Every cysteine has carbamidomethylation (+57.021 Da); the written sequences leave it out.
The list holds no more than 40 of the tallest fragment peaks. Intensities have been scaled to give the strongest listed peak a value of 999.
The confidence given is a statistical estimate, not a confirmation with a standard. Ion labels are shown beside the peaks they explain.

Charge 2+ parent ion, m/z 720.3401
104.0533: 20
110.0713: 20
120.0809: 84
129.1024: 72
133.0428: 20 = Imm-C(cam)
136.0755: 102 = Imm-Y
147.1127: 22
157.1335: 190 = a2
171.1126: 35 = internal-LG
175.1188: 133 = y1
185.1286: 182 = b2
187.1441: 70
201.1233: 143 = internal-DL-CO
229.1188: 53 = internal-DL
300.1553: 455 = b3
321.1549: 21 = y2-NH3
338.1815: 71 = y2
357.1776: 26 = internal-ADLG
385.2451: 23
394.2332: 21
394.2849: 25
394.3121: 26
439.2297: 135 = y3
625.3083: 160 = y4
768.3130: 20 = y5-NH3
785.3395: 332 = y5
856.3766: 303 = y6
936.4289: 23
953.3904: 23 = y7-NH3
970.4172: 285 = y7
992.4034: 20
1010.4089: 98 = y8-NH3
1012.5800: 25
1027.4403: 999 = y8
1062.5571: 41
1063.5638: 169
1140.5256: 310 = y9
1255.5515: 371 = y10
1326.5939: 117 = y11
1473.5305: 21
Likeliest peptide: IADLGNACWTYR - 0.99
Modifications: only the fixed ones
Theoretical neutral mass: 1438.6663 Da
Bonds covered: 11 of 11
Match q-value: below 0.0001
Order taken from the database: none

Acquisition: The biological source of the sample is Schistosoma mansoni. Experimental condition: material: esophageal fragment; time: adult, 45 days after mouse infection. Digest: trypsin.